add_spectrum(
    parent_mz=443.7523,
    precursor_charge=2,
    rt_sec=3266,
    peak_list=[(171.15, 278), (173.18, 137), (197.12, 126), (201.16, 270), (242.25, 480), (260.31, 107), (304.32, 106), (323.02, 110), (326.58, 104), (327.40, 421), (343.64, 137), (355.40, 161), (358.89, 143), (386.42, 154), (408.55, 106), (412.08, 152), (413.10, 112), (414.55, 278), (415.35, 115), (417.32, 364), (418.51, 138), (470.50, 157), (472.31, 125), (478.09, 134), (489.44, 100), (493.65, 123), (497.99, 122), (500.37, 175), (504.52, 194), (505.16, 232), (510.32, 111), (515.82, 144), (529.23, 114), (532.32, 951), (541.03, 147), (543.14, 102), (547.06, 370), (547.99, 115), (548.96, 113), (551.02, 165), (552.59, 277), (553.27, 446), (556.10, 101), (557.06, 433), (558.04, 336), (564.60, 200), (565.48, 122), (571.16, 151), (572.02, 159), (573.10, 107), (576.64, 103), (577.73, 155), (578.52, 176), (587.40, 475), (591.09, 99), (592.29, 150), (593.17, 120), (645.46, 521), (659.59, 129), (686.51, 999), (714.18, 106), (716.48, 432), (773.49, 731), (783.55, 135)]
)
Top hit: LGAIDIER
Estimated confidence: 0.99
Close rivals: none
Modifications: none; Chemical formula: C38H67N11O13; Calculated mass: 885.4920 Da; Share of listed intensity explained: 30%; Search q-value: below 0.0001; Protein: Copper-transporting ATPase 1 (ATP7A, A0A3Q1ML70); Position in protein: 264-271; Protein's organism: Bos taurus
Ion assignments: 532.32 y4; 773.49 y7; 645.46 y5; 242.25 b3; 716.48 y6; 417.32 y3; 171.15 b2; 355.40 b4; 358.89 y6(2+); 418.51 y3 isotope; 304.32 y2

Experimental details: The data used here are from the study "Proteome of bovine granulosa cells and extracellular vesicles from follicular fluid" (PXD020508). The sample originates from Bos taurus. Ultracentrifugation-isolated follicular fluid EVs and granulosa cells; 80 µg protein SDS-PAGE into 10 slices, DTT/iodoacetamide, in-gel trypsin digestion; nanoLC C18 (50 cm), LTQ Orbitrap Velos, positive DDA top-20 CID. The sample: material: follicular fluid extracellular vesicles; setting: small antral follicles 3-6 mm; extract: SDS-PAGE 10 bands, in-gel trypsin digest. The digesting enzyme was trypsin. The mass spectrometer was LTQ Orbitrap Velos. Low-resolution MS/MS; allow 0.5 m/z on fragment masses.